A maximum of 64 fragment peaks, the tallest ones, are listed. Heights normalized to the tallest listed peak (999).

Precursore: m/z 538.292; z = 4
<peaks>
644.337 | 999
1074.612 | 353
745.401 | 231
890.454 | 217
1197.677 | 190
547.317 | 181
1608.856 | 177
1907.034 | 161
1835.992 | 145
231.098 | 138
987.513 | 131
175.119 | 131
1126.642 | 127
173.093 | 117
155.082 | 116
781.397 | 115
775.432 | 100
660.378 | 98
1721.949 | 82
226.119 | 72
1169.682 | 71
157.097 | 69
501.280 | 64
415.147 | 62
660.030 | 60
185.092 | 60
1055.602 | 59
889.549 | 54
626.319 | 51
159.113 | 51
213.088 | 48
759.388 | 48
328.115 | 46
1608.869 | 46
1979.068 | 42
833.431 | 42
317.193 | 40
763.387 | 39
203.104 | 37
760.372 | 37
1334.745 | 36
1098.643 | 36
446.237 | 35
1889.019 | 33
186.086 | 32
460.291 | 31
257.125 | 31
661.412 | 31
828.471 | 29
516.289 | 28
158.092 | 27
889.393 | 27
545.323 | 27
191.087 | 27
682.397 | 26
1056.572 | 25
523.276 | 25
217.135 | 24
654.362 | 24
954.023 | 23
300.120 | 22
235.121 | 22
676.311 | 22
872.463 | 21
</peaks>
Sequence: ATAANLGVRPVFTAHPTEAAR - 0.99
Elemental formula: C94H152N30O28
Theoretical neutral mass: 2149.1392 Da
Organism: Streptomyces rimosus
Measured neutral mass: 2149.139 Da
Annotation: {"y1": 175.119, "y3": 317.193, "y4": 446.237, "y6": 644.337, "y7": 781.397, "y15": 1608.856, "y16": 1721.949, "y17": 1835.992, "y18": 1907.034, "y18²⁺": 954.023, "y19³⁺": 660.030, "b2": 173.093, "b12": 1197.677, "y1-NH3": 158.092, "y7-H2O": 763.387, "y18-H2O": 1889.019, "b2-H2O": 155.082, "b3-H2O": 226.119, "b15-NH3²⁺": 745.401, "a12": 1169.682, "internal GV": 157.097, "internal AN": 186.086, "internal TE-CO": 203.104, "internal TE-H2O": 213.088, "internal TE": 231.098, "internal HP": 235.121, "internal AAN": 257.125}

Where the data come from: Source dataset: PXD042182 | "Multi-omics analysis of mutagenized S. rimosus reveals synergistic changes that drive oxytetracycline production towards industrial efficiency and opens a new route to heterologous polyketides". Material from Streptomyces rimosus subsp. rimosus was analysed. Conditions of this sample: material: cells. The peptides result from digestion with trypsin. For these measurements the instrument was Q Exactive HF. Charge deconvolution was applied to those fragments whose charge was readable.